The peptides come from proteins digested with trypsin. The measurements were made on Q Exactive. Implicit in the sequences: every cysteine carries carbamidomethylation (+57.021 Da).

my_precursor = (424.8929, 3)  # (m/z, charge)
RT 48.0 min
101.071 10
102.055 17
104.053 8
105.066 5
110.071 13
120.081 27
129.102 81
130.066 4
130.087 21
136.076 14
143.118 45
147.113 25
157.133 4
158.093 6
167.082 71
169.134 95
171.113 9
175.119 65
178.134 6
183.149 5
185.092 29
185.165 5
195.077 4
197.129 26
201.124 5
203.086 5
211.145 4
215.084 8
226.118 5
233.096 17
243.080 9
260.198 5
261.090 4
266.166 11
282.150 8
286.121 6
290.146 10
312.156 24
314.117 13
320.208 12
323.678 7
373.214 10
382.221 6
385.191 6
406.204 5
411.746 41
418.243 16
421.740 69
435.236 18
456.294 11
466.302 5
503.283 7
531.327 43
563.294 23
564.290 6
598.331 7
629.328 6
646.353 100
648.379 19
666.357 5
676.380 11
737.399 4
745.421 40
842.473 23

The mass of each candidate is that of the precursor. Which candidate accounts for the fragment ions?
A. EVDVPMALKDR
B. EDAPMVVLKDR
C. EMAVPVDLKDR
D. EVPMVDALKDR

Option: C; peptide: EMAVPVDLKDR. For the b and y ions, the match counts are 5 for A, 5 for B, 12 for C and 5 for D.

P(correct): 99%
Peak annotations: a1 = 102.055; M immonium = 104.053; y1-NH3 = 158.093; y1 = 175.119; a2 = 233.096; b2-H2O = 243.080; b2 = 261.090; y4^2 = 266.166; y2 = 290.146; PVD internal = 312.156; b3-H2O = 314.117; y5^2 = 323.678; y6^2 = 373.214; y3 = 418.243; y7^2 = 421.740; y4 = 531.327; y5-NH3 = 629.328; y5 = 646.353; y6 = 745.421; y7 = 842.473